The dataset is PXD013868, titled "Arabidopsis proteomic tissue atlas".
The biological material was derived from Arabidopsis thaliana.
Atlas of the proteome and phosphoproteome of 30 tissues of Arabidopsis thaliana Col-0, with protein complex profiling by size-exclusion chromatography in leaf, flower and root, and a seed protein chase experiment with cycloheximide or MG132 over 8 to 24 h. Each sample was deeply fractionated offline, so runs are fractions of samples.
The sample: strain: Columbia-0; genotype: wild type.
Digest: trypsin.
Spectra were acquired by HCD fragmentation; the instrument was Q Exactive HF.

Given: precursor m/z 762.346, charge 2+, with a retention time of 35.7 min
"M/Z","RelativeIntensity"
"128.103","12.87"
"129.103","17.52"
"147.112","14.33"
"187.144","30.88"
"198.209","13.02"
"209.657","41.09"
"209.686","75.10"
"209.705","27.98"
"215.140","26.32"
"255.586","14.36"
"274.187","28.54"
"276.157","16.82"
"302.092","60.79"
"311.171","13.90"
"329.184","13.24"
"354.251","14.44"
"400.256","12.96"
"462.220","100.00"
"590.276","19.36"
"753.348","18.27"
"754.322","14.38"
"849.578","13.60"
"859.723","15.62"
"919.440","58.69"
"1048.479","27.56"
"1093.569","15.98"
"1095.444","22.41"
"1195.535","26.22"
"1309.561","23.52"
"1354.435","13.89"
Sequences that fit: {"LTNM(+15.99)EDTLQGEEK": "99%"}
Modifications: oxidation on M4 | Elemental formula: C61H102N16O27S | Calculated mass: 1522.6821 Da | Intensity explained: 51% | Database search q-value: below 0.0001 | Observed mass: 1522.677 Da
Explained peaks: 147.112 -> y1+ | 276.157 -> y2+ | 462.220 -> y4+ | 590.276 -> y5+ | 919.440 -> y8+ | 1048.479 -> y9+ | 1195.535 -> y10+ | 1309.561 -> y11+ | 215.140 -> b2+ | 329.184 -> b3+ | 129.103 -> y1-H2O+ | 311.171 -> b3-H2O+ | 187.144 -> a2+ | 753.348 -> parent-H2O++